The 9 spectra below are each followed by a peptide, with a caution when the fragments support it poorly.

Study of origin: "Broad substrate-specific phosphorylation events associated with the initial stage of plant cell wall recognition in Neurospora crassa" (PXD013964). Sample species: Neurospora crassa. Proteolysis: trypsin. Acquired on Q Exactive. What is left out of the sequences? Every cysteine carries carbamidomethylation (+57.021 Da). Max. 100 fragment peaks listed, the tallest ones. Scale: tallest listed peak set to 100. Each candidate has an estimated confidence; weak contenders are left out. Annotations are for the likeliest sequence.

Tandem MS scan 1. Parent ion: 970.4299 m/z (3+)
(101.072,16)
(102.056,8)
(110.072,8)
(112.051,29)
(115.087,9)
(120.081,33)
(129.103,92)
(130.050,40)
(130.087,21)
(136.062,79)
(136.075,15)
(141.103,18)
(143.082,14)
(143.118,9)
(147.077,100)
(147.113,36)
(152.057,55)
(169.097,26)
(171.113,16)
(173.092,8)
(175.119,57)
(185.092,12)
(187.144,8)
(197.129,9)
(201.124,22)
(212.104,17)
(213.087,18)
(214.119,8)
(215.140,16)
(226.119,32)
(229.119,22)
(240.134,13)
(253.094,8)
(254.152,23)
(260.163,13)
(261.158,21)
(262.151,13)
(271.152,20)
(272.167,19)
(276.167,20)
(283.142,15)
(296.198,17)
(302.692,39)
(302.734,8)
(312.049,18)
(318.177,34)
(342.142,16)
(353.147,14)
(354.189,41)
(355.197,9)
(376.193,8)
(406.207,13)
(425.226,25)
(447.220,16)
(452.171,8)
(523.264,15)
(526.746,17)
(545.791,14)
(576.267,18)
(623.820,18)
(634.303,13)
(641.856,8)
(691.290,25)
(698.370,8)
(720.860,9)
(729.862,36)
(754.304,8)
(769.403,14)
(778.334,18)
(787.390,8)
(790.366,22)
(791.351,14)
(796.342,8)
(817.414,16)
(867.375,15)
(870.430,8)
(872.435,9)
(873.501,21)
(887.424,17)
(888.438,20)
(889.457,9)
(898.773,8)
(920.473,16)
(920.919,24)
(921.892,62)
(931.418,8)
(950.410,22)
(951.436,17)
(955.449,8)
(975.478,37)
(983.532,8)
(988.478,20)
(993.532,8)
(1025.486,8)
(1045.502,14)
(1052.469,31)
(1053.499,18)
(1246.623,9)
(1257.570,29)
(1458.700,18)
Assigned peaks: 147.113: y1 +K; 261.158: y2 +N; 318.177: y3 +G; 447.220: y4 +E; 576.267: y5 +E; 691.290: y6 +D; 790.366: y7 +V; 975.478: y9 +GK; 1246.623: y12 +GTL; 623.820: y12++; 1458.700: y14 +PD; 729.862: y14++; 271.152: b2 +RN; 452.171: b3 +T[Phospho]; 796.342: b7; 867.375: b8 +A; 129.103: y1-H2O; 130.087: y1-NH3; 720.860: y14-H2O++; 354.189: b3-H3PO4; 425.226: b4-H3PO4; 698.370: b7-H3PO4; 778.334: b7-H2O; 769.403: b8-H3PO4; 870.430: b9-H3PO4; 950.410: b9-H2O; 983.532: b10-H3PO4; 102.056: imm. E
Potential peptides:
* RNT[Phospho]ASSVATLS[Phospho]SNPDGTLGKVDEEGNK as its M+2 isotope, 0.45
* RNT[Phospho]ASSVATLSS[Phospho]NPDGTLGKVDEEGNK as its M+2 isotope, 0.20
* RNT[Phospho]ASSVATLS[Phospho]SN[Deamidated]PDGTLGKVDEEGNK as its M+1 isotope, 0.10
* RNT[Phospho]ASSVAT[Phospho]LSSNPDGTLGKVDEEGNK as its M+2 isotope, 0.10

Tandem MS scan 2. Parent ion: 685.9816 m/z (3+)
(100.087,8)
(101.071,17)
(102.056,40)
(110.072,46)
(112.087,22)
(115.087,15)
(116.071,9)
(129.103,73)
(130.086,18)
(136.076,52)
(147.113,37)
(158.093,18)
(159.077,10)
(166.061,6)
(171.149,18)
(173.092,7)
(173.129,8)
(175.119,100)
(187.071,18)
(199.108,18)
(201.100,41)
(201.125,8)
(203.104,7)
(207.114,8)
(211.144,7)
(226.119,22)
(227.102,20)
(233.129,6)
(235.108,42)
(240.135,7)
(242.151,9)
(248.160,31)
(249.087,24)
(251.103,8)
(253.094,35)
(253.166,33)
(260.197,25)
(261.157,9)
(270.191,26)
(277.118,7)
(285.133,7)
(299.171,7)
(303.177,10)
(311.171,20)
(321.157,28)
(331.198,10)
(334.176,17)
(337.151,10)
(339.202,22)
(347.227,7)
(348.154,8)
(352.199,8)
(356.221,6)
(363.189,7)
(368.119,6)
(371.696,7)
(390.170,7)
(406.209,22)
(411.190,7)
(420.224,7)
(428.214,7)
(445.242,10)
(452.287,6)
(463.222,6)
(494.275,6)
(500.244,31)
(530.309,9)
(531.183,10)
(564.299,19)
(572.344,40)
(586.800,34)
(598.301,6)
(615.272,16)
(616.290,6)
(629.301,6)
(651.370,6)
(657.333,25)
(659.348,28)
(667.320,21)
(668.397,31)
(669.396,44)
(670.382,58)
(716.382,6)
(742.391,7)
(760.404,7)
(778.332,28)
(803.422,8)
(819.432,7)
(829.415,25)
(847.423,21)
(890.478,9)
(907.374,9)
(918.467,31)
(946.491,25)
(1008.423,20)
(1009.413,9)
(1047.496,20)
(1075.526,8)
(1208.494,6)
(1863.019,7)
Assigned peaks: 147.113: y1 +K; 248.160: y2 +T; 363.189: y3 +D; 500.244: y4 +H; 615.272: y5 +D; 778.332: y6 +Y; 907.374: y7 +E; 1008.423: y8 +T; 1208.494: y10 +AE; 270.191: b2 +LR; 530.309: b4 +PY; 659.348: b5 +E; 760.404: b6 +T; 847.423: b7 +S; 918.467: b8 +A; 1047.496: b9 +E; 129.103: y1-H2O; 130.086: y1-NH3; 116.071: y2-NH3++; 173.092: y3-H2O++; 253.166: b2-NH3; 175.119: b3-H2O++; 742.391: b6-H2O; 371.696: b6-H2O++; 829.415: b7-H2O; 819.432: a7; 368.119: int. DHD; 531.183: int. YDHD; 102.056: imm. E; 110.072: imm. H; 112.087: imm. R-NH3; 136.076: imm. Y
Potential peptides:
* LRPYETSAETEYDHDTK as its M+1 isotope, 0.99

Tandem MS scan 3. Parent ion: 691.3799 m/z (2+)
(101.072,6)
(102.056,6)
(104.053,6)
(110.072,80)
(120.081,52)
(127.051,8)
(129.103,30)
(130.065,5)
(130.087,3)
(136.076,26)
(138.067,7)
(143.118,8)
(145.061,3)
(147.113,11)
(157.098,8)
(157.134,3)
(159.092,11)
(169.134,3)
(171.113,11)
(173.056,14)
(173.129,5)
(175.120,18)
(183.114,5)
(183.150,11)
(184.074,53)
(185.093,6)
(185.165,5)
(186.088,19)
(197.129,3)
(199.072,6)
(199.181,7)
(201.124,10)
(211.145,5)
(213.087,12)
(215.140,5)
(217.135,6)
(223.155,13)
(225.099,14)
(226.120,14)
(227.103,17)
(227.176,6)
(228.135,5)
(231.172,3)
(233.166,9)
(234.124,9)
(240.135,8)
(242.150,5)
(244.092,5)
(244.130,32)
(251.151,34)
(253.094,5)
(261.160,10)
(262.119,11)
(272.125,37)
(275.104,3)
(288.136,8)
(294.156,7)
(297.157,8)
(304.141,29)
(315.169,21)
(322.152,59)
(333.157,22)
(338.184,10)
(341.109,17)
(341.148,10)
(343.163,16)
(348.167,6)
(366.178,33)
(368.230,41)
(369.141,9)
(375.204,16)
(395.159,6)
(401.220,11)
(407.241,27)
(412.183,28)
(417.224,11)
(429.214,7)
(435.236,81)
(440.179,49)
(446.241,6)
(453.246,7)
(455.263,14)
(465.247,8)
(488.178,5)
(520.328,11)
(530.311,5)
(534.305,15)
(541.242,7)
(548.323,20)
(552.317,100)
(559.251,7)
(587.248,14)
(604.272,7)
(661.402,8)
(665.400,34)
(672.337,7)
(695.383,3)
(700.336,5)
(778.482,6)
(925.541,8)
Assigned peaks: 231.172: y2 +LV; 368.230: y3 +H; 455.263: y4 +S; 552.317: y5 +P; 665.400: y6 +L; 778.482: y7 +L; 925.541: y8 +F; 173.056: b2 +N[Deamidated]G; 272.125: b3 +V; 343.163: b4 +A; 604.272: b6 +NF; 534.305: y5-H2O; 440.179: b5-NH3; 587.248: b6-NH3; 700.336: b7-NH3; 145.061: a2; 244.130: a3; 315.169: a4; 228.135: int. GVA; 304.141: int. PSH-H2O; 322.152: int. PSH; 333.157: int. ANF; 338.184: int. SHL; 375.204: int. NFL; 435.236: int. LPSH; 446.241: int. ANFL; 110.072: imm. H; 120.081: imm. F
Potential peptides:
* N[Deamidated]GVANFLLPSHLV, 0.95

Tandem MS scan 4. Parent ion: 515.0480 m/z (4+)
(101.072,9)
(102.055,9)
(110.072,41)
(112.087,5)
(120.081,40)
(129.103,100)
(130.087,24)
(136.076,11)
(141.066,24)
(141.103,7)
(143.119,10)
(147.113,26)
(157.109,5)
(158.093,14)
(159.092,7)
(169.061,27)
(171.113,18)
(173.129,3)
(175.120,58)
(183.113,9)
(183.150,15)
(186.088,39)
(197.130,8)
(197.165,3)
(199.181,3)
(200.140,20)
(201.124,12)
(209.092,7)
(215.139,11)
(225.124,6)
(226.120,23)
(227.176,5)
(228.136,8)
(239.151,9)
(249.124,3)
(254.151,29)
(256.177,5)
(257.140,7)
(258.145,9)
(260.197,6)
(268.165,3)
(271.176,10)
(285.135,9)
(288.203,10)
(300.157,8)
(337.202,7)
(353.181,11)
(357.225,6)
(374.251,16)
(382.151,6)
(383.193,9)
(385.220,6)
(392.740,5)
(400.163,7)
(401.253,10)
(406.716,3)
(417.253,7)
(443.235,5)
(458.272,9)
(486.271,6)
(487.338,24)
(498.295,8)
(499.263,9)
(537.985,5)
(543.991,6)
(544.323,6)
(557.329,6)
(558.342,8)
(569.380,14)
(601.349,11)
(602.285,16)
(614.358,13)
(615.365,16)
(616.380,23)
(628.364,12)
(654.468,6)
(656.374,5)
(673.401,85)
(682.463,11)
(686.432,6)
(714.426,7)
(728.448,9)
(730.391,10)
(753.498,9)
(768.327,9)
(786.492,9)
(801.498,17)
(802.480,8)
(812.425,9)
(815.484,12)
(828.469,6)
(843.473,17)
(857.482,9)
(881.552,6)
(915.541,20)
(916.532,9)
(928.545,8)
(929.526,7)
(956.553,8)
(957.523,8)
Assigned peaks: 175.120: y1 +R; 374.251: y3 +AK; 487.338: y4 +I; 616.380: y5 +E; 673.401: y6 +G; 337.202: y6++; 801.498: y7 +K; 401.253: y7++; 915.541: y8 +N; 458.272: y8++; 186.088: b2 +AN; 157.109: y1-H2O; 357.225: y3-NH3; 656.374: y6-NH3; 392.740: y7-NH3++; 169.061: b2-NH3; 158.093: a2; 271.176: a3; 300.157: int. GEI; 385.220: int. EVR; 102.055: imm. E; 112.087: imm. R-NH3; 120.081: imm. F
Potential peptides:
* ANLEVRPTFINKGEIAKR as its M+1 isotope, 0.90

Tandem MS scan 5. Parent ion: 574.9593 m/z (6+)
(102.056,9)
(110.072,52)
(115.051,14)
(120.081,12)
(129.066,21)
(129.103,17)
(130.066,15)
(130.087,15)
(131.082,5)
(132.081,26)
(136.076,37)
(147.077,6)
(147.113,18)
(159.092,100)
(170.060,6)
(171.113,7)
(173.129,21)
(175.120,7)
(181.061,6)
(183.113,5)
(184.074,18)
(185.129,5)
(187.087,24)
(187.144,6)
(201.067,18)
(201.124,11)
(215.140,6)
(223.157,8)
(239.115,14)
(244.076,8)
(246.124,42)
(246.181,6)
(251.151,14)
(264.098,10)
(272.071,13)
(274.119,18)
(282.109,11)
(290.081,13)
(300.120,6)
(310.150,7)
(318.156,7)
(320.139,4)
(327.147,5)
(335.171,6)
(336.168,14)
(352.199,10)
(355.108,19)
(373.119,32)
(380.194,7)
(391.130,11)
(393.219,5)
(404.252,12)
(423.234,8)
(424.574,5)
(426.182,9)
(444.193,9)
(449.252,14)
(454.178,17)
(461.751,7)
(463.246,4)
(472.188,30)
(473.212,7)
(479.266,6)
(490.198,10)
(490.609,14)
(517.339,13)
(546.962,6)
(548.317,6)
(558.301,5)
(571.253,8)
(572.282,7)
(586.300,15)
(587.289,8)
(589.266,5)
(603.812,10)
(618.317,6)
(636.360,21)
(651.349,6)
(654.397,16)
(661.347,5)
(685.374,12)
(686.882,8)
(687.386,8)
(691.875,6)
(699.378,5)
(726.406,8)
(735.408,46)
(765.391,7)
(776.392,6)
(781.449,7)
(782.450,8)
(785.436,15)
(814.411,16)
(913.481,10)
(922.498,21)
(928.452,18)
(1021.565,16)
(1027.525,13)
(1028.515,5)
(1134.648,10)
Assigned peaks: 147.113: y1 +K; 246.181: y2 +V; 404.252: y4 +GT; 517.339: y5 +L; 654.397: y6 +H; 785.436: y7 +M; 393.219: y7++; 922.498: y8 +H; 461.751: y8++; 1021.565: y9 +V; 1134.648: y10 +L; 636.360: y11++ +H; 424.574: y11+++; 686.882: y12++ +T; 735.408: y13++ +P; 490.609: y13+++; 290.081: b2 +EC; 391.130: b3 +T; 490.198: b4 +V; 589.266: b5 +V; 129.103: y1-H2O; 130.087: y1-NH3; 726.406: y13-H2O++; 272.071: b2-H2O; 373.119: b3-H2O; 472.188: b4-H2O; 571.253: b5-H2O; 102.056: a1; 171.113: int. LG; 173.129: int. TV-CO; 183.113: int. TV-H2O; 185.129: int. LA; 201.124: int. TV; 223.157: int. HI-CO; 239.115: int. TH; 246.124: int. SW-CO; 251.151: int. HI; 274.119: int. SW; 310.150: int. ATH; 318.156: int. PTH-H2O; 336.168: int. PTH; 352.199: int. THI; 423.234: int. ATHI; 449.252: int. PTHL; 473.212: int. YATH; 479.266: int. HILD; 548.317: int. PTHLV; 110.072: imm. H; 136.076: imm. Y; 159.092: imm. W; 687.386: y12++ 13C
Potential peptides:
* ECTVVYATHILDN[Deamidated]LASWPTHLVHMHLGTVK as its M+1 isotope, 0.65
* ECTVVYATHILDNLASWPTHLVHMHLGTVK as its M+2 isotope, 0.25
The 1 Da shift has two readings: isotope or deamidation.

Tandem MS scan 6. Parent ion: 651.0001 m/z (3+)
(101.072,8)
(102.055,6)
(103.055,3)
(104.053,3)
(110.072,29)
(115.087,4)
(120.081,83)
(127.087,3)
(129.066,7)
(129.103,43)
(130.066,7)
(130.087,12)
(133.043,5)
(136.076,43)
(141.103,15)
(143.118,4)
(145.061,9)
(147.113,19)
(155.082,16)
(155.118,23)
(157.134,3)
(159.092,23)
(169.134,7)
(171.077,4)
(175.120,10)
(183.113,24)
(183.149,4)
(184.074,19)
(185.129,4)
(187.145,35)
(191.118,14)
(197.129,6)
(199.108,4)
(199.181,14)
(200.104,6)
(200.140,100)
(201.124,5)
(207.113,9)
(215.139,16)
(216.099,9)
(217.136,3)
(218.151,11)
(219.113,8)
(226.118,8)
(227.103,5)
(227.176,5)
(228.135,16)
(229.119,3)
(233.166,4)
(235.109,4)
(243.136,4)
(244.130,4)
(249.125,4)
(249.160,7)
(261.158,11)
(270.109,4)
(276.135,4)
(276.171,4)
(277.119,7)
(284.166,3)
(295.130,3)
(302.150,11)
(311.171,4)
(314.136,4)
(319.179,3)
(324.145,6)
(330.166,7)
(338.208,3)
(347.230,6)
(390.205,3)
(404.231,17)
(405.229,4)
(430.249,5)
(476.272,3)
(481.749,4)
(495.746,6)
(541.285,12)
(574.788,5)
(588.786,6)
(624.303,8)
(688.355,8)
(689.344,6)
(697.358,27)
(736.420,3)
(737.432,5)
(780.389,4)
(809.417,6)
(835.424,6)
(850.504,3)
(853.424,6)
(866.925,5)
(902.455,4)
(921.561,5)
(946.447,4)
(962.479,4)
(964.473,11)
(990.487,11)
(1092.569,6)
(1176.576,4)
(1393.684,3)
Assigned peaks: 147.113: y1 +K; 218.151: y2 +A; 404.231: y3 +W; 541.285: y4 +H; 688.355: y5 +F; 835.424: y6 +F; 964.473: y7 +E; 1092.569: y8 +K; 1393.684: y11 +PGF; 697.358: y11++; 228.135: b2 +NI; 866.925: b14++; 902.455: b15++ +A; 129.103: y1-H2O; 130.087: y1-NH3; 201.124: y2-NH3; 946.447: y7-H2O; 853.424: y14-NH3++; 311.171: b3-H2O; 200.140: a2; 270.109: int. DPG; 302.150: int. PGF; 330.166: int. TLD; 430.249: int. PGFK; 102.055: imm. E; 110.072: imm. H; 120.081: imm. F; 159.092: imm. W
Potential peptides:
* NITLDPGFKEFFHWAK as its M+1 isotope, 0.98

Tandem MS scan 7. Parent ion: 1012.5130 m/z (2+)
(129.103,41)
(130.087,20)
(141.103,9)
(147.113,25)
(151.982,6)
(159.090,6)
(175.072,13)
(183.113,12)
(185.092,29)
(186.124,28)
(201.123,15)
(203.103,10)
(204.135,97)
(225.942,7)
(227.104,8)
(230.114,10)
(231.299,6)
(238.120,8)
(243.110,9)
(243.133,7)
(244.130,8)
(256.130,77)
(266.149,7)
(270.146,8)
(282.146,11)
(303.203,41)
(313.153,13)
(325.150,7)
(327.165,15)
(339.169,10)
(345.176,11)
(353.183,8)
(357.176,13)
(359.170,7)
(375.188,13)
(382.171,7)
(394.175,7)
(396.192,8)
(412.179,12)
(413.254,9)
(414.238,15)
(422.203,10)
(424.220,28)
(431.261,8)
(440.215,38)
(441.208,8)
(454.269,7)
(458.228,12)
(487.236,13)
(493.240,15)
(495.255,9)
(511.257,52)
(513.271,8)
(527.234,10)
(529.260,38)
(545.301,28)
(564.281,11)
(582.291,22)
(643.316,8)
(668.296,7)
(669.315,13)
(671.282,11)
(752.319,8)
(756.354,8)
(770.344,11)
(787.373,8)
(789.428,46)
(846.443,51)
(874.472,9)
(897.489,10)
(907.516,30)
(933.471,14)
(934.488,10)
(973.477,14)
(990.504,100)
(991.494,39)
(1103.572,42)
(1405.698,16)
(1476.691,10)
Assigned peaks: 147.113: y1 +K; 204.135: y2 +G; 303.203: y3 +V; 431.261: y4 +Q; 545.301: y5 +N; 789.428: y7 +PF; 846.443: y8 +G; 933.471: y9 +S; 990.504: y10 +G; 1103.572: y11 +L; 1405.698: y14 +SSQ; 175.072: b2 +SS; 375.188: b4 +VT; 129.103: y1-H2O; 130.087: y1-NH3; 186.124: y2-H2O; 413.254: y4-H2O; 414.238: y4-NH3; 973.477: y10-NH3; 487.236: y10-NH3++; 256.130: b3-H2O; 357.176: b4-H2O; 458.228: b5-H2O; 529.260: b6-H2O; 183.113: int. VT-H2O; 185.092: int. TT-H2O; 201.123: int. VT; 203.103: int. TT; 230.114: int. AAS; 243.110: int. NQ; 244.130: int. TAA; 345.176: int. TTAA; 359.170: int. PFN; 643.316: int. PFNQVG
Potential peptides:
* SSVTTAASSQLGSGPFNQVGK as its M+1 isotope, 0.99

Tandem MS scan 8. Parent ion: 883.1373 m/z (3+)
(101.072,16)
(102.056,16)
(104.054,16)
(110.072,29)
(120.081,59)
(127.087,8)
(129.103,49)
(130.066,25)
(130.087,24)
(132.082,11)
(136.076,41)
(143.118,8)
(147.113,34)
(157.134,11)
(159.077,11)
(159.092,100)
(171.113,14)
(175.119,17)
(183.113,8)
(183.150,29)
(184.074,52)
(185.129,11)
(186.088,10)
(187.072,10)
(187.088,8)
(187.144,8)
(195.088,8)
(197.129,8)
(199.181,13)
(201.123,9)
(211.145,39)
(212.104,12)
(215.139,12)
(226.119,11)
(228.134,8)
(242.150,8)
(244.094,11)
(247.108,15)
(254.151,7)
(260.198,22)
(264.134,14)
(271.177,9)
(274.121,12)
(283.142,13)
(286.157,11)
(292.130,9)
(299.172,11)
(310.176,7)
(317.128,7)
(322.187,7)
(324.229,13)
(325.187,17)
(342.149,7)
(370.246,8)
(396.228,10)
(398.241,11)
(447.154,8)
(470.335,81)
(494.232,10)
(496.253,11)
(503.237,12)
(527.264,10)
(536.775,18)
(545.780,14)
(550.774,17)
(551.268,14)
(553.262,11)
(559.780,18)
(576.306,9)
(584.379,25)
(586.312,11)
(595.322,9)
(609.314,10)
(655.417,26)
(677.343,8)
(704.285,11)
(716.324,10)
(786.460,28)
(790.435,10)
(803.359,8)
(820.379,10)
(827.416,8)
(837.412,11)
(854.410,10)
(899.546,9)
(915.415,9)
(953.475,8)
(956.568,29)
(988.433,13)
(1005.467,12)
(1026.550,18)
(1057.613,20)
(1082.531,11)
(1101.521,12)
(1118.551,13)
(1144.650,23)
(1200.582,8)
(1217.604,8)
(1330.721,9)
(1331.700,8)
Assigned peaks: 147.113: y1 +K; 260.198: y2 +I; 187.144: y3++ +L; 470.335: y4 +P; 584.379: y5 +N; 655.417: y6 +A; 786.460: y7 +M; 899.546: y8 +L; 956.568: y9 +G; 1057.613: y10 +T; 1144.650: y11 +S; 1330.721: y12 +W; 292.130: b2 +QY; 820.379: b7; 1005.467: b10 +GAG; 503.237: b10++; 1118.551: b11 +L; 559.780: b11++; 609.314: b12++ +V; 129.103: y1-H2O; 130.087: y1-NH3; 274.121: b2-H2O; 447.154: b4-NH3; 704.285: b6-NH3; 803.359: b7-NH3; 988.433: b10-NH3; 494.232: b10-H2O++; 1101.521: b11-NH3; 550.774: b11-H2O++; 551.268: b11-NH3++; 1200.582: b12-NH3; 837.412: b16-NH3++; 101.072: a1; 264.134: a2; 143.118: int. GL-CO; 159.077: int. TG; 171.113: int. GL; 183.150: int. PL-CO; 186.088: int. AN; 211.145: int. PL; 212.104: int. NP; 228.134: int. VGA; 242.150: int. AGL; 283.142: int. ANP; 286.157: int. VW; 299.172: int. GAGL; 317.128: int. MAN; 324.229: int. PLI; 325.187: int. NPL; 396.228: int. ANPL; 102.056: imm. E; 104.054: imm. M; 136.076: imm. Y; 159.092: imm. W
Potential peptides:
* QYGDKEVGAGLVVWSTGLMANPLIK as its M+1 isotope, 0.99

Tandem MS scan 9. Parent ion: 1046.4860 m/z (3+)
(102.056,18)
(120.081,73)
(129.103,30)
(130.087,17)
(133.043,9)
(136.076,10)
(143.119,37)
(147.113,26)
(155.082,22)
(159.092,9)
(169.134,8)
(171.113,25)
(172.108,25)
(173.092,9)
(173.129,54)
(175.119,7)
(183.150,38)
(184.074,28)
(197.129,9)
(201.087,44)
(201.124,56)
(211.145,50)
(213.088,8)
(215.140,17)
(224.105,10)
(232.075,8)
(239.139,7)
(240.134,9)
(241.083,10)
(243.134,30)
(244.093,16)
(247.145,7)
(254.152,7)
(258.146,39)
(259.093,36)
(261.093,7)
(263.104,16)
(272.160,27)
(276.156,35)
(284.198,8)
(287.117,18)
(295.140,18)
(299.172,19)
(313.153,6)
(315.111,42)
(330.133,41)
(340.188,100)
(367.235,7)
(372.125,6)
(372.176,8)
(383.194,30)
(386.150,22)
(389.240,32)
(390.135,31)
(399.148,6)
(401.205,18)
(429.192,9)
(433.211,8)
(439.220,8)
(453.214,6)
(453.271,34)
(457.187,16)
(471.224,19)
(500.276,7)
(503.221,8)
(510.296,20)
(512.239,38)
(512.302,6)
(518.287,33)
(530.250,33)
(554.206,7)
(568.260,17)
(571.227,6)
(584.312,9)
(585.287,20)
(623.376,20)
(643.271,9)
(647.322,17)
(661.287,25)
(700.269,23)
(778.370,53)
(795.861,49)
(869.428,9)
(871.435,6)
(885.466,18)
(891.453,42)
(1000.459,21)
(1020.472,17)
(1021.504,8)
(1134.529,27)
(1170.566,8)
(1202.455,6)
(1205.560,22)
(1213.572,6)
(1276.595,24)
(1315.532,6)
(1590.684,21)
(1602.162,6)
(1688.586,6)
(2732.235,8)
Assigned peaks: 147.113: y1 +K; 276.156: y2 +E; 389.240: y3 +I; 518.287: y4 +E; 647.322: y5 +E; 778.370: y6 +M; 891.453: y7 +I; 1020.472: y8 +E; 1134.529: y9 +N; 1205.560: y10 +A; 1276.595: y11 +A; 1590.684: y14 +PGC; 795.861: y14++; 201.124: b2 +SL; 272.160: b3 +A; 401.205: b4 +E; 530.250: b5 +E; 661.287: b6 +M; 871.435: b8 +PL; 1000.459: b9 +E; 1170.566: b11 +IG; 129.103: y1-H2O; 130.087: y1-NH3; 258.146: y2-H2O; 500.276: y4-H2O; 254.152: b3-H2O; 383.194: b4-H2O; 512.239: b5-H2O; 643.271: b6-H2O; 173.129: a2; 143.119: int. IG-CO; 155.082: int. PG; 171.113: int. IG; 173.092: int. AE-CO; 183.150: int. PL-CO; 201.087: int. AE; 211.145: int. PL; 213.088: int. DP; 215.140: int. LE-CO; 232.075: int. CA; 241.083: int. EE-H2O; 243.134: int. LE; 244.093: int. NE; 259.093: int. EE; 261.093: int. EM; 263.104: int. FD; 284.198: int. IGI; 315.111: int. PGC; 340.188: int. PLE; 372.125: int. EEM-H2O; 372.176: int. EEI; 386.150: int. PGCA; 390.135: int. EEM; 433.211: int. GIFD; 453.271: int. PLEI; 457.187: int. PGCAA; 471.224: int. EMPL; 503.221: int. EIME; 510.296: int. PLEIG; 571.227: int. PGCAAN; 623.376: int. PLEIGI; 102.056: imm. E; 120.081: imm. F; 133.043: imm. C(cam)
Potential peptides:
* SLAEEMPLEIGIFDPGCAANEIMEEIEK as its M+2 isotope, 0.99